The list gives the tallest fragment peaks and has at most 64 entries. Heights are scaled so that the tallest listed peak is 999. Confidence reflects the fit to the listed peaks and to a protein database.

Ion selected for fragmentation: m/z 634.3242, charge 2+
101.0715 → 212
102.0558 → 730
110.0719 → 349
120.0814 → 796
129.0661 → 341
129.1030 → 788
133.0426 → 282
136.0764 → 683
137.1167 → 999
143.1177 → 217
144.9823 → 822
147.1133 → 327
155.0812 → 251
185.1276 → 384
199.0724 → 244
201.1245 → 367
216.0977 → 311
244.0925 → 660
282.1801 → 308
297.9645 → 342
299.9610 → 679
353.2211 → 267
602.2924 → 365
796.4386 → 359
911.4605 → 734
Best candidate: GADIDALC(+57.02)VAPR(+10.01)
How sure: secure, 99%
Alternative assignments: none found
PTMs: carbamidomethylation on C8 and a heavy SILAC label on R12
Monoisotopic mass: 1266.6266 Da
Precursor mass error: +5.7 ppm
Observed mass: 1266.634 Da
Marked peaks: {"101.0715": "a2", "129.0661": "b2", "133.0426": "Imm-C(cam)", "185.1276": "y1", "216.0977": "a3", "244.0925": "b3", "282.1801": "y2", "353.2211": "y3", "796.4386": "y7", "911.4605": "y8"}

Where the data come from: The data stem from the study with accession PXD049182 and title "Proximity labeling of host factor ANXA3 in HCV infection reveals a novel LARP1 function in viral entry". Sample conditions: organism: Homo sapiens; hepatitis C virus; strain: Huh7.5; material: cell lysate streptavidin pull-down; extract: biotinylated proteins, streptavidin enrichment, in-gel trypsin digest. enzyme=trypsin. Peptides were fragmented with HCD and the spectra were recorded on Q Exactive.